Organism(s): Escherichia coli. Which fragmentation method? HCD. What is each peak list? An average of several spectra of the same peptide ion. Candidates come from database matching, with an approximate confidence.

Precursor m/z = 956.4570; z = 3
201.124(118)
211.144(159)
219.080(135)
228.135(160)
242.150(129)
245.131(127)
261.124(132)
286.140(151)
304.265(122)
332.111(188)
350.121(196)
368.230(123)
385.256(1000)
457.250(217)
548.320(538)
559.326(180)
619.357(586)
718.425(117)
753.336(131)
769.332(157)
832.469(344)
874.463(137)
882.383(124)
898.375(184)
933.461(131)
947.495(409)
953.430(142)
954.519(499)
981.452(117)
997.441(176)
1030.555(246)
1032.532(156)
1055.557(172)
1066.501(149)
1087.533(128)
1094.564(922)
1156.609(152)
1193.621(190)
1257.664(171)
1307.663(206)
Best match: MSMLFQSGALFTDMNVFDNVAYPLR, probability 99%
Modifications: none
Monoisotopic mass: 2866.3492 Da
Matched intensity: 59%
Bonds covered: 12 of 24
Organism: Escherichia coli
Residues whose order the peaks leave open: M1-S2, L4-G8, F11-V16, P23-R25
Ions assigned: 385.256: y3; 1094.564: y9; 619.357: y5; 548.320: y4; 947.495: y8; 832.469: y7; 350.121: b3; 332.111: b3-18; 211.144: internal PL; 1066.501: b10; 953.430: b9; 219.080: b2; 261.124: internal YP; 242.150: internal GAL; 245.131: internal ML; 882.383: b8; 368.230: y3-17; 718.425: y6